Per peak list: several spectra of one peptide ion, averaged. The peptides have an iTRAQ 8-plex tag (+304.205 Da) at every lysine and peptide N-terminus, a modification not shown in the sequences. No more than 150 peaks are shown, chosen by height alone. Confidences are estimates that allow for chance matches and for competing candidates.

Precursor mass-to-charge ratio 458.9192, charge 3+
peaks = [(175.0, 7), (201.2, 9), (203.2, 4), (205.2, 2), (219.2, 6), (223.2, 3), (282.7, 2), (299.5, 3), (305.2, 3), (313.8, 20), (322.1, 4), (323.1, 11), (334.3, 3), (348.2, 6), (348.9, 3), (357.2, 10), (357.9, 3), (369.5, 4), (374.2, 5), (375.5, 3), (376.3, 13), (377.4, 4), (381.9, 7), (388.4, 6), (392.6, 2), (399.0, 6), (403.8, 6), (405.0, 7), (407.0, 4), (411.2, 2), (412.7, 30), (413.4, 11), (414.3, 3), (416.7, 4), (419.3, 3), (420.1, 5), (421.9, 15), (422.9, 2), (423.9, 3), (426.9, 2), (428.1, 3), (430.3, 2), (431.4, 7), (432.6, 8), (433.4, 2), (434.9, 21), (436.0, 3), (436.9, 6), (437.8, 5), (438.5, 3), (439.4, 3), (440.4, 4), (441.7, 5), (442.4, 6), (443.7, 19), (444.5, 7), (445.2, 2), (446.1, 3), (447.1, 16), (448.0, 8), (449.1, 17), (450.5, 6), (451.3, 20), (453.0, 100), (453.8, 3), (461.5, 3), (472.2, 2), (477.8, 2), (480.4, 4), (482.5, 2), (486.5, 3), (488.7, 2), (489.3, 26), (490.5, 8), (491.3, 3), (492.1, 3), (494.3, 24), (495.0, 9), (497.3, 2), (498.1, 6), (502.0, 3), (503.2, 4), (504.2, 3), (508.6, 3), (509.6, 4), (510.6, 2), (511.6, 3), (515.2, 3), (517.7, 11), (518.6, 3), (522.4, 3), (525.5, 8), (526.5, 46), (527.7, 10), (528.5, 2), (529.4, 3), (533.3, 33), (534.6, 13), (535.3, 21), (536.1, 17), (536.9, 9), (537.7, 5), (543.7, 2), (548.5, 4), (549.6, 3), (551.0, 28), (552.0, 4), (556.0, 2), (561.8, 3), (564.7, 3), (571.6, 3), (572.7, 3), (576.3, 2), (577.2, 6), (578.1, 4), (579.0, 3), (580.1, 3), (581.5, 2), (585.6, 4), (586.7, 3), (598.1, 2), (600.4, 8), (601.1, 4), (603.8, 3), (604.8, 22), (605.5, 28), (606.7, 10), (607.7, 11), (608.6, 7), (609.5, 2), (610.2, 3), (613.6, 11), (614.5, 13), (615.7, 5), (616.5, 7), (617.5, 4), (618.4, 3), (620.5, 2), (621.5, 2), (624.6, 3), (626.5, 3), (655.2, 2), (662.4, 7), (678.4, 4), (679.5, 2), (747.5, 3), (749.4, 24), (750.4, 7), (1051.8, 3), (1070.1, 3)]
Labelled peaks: y2 +FR at 322.1, y4 +PN at 533.3, y5 +E at 662.4, y6 +S at 749.4, y7 2+ +H at 443.7, b1 +A at 376.3, b2 +I at 489.3, b3 +H at 626.5, b3 2+ at 313.8, b4 2+ +S at 357.2, b5 2+ +E at 421.9, y7-H2O 2+ at 434.9, b5-H2O 2+ at 412.7, prec-H2O 3+ at 453.0, b1 13C at 377.4, b2 13C at 490.5, y6 13C at 750.4
Suggested sequence: AIHSEPNFR
ID confidence: secure
Alternative assignments: none in contention
PTMs: only the fixed ones
Elemental formula: C54[13C]7H95N18[15N]O17
Calculated mass: 1373.7359 Da
Source protein: Alpha-glucan water dikinase 1, chloroplastic (GWD1, Q9SAC6)
Location: 679-687
Residues whose order the peaks leave open: P6-N7, F8-R9

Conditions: Source organism: Arabidopsis thaliana. Ions fragmented via CID. Fragments were measured at unit resolution, so match them within 0.5 m/z.